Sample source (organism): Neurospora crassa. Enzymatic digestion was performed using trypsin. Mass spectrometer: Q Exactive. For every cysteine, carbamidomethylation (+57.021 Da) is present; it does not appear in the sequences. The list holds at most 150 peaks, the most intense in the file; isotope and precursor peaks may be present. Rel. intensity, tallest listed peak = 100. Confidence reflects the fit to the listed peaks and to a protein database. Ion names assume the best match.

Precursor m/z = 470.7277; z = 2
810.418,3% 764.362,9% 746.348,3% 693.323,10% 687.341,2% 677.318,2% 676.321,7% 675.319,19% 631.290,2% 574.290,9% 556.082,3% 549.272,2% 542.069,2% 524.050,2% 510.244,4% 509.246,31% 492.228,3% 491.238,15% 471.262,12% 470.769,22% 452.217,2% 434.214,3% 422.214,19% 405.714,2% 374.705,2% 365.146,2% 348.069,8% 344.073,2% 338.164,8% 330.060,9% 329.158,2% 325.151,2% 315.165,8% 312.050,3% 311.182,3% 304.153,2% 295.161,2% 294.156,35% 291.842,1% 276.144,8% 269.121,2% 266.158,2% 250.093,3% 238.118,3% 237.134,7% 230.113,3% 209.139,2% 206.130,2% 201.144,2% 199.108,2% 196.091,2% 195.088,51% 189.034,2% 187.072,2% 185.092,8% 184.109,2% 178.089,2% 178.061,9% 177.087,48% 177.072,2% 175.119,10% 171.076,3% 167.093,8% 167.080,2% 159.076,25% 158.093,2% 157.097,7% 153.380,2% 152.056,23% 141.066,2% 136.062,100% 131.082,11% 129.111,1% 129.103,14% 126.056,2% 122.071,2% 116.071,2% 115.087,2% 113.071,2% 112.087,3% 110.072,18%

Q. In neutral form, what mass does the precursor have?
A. 939.441 Da, where the mass equals 2 times (m/z − 1.00728).

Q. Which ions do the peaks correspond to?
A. 177.087: y2 +SA | 195.088: b2 +GH | 294.156: b3 +V | 422.214: b4 +Q | 509.246: b5 +S | 764.362: b8 +PSA | 159.076: y2-H2O | 230.113: y3-H2O | 276.144: b3-H2O | 491.238: b5-H2O | 675.319: b7-H2O | 338.164: b7-H2O^2 | 167.093: a2 | 266.158: a3 | 157.097: int(SP-CO) | 167.080: int(SP-H2O) | 185.092: int(SP) | 209.139: int(HV-CO) | 237.134: int(HV) | 315.165: int(VQS) | 110.072: Imm-H | 178.089: y2+i | 196.091: b2+i | 295.161: b3+i | 676.321: b7-H2O+i | 677.318: b7-H2O+2i

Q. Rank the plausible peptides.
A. GHVQSPSASA - 0.99

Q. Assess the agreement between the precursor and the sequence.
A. The m/z should be 470.7278 in theory, so the error is -0.2 ppm.

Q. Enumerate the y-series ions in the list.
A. y2.

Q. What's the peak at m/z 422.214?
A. For m/z 422.214, the assignment is b4: the first 4 residues (GHVQ), charge 1+.